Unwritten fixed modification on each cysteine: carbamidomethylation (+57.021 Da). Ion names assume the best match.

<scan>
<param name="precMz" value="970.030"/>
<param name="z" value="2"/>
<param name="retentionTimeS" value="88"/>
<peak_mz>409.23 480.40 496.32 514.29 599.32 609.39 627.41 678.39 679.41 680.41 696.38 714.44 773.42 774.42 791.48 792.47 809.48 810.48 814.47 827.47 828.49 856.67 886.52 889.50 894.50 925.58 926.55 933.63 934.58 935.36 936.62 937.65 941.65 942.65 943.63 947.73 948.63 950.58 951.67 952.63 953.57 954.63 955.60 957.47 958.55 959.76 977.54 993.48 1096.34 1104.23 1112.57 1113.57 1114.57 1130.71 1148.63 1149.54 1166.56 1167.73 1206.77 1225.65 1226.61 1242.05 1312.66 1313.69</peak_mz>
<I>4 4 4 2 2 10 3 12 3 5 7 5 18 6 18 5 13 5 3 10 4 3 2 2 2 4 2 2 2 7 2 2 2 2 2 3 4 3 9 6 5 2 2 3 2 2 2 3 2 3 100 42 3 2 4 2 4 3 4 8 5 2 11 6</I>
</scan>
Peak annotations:
409.23,b4-H2O
496.32,b5-H2O
514.29,b5
599.32,a6
609.39,b6-H2O
627.41,b6
696.38,b7-H2O
714.44,b7
773.42,y7
774.42,y7+i
809.48,b8-H2O
827.47,b8
828.49,b8+i
886.52,y8
1112.57,y10
1113.57,y10+i
1148.63,b11-H2O
1149.54,b11-H2O+i
1166.56,b11
1167.73,b11+i
1225.65,y11
1226.61,y11+i
1312.66,y12
1313.69,y12+i
Peptide: IIAESISLPEIPAEVMAR
Confidence: very likely, 90%
Formula: C86H147N21O27S; Monoisotopic mass: 1938.0496 Da; Intensity explained: 64%; Cleavages seen: 6 of 17; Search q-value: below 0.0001; Measured neutral mass: 1938.045 Da; Order not shown by the fragments: I1-S5, P9-E10, P12-R18

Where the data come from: Enzyme: trypsin. MS/MS acquired on LTQ Orbitrap Velos. Fragment m/z values are accurate only to about 0.5.